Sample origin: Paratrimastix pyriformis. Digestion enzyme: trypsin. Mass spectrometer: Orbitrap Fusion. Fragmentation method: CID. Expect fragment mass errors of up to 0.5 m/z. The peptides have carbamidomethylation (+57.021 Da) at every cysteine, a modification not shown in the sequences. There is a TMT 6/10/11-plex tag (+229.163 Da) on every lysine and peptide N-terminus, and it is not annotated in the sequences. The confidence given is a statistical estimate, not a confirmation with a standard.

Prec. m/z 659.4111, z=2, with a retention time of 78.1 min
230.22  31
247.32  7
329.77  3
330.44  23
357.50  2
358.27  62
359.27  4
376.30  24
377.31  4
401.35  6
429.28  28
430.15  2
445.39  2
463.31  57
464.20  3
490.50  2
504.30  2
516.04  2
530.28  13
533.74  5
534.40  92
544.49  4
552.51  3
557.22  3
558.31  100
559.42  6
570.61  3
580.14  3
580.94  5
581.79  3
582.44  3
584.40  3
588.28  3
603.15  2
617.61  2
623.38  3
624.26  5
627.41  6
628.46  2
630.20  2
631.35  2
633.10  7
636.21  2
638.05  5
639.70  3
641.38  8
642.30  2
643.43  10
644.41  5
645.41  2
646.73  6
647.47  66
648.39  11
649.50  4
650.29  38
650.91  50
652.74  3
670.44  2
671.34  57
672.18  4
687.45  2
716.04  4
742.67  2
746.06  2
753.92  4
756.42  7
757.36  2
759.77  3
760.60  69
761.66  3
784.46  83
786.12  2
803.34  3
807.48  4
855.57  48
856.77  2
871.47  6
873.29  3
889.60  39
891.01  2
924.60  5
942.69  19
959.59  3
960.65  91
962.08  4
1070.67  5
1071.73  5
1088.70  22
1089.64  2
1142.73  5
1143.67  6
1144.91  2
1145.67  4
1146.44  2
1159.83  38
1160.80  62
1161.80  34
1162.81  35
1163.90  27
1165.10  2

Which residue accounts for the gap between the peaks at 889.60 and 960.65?
The gap amounts to 71.05; the matching residue is alanine (A) at residue mass 71.04.

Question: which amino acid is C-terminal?
Lysine, i.e. K.

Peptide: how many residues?
Residues: 8.

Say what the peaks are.
y(1)	376.30
y(2)	463.31
y(6)	889.60
y(7)	960.65
b(1)	358.27
b(2)	429.28
b(4)	643.43
b(5)	756.42
b(6)	855.57
y(3)-H2O	544.49
b(7)-H2O	924.60
a(1)	330.44
a(2)	401.35
b(7) or y(7)-H2O	942.69
p-H2O²⁺	650.29
y(1) M+1	377.31
b(2) M+1	430.15
y(2) M+1	464.20
b(4) M+1	644.41
b(5) M+1	757.36

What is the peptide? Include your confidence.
{"QAVDLVSK": "fairly confident"}

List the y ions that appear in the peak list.
y1, y2, y6 and y7.

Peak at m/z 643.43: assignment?
For m/z 643.43, the assignment is b(4): the first 4 residues (QAVD), charge 1+.

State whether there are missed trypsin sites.
None.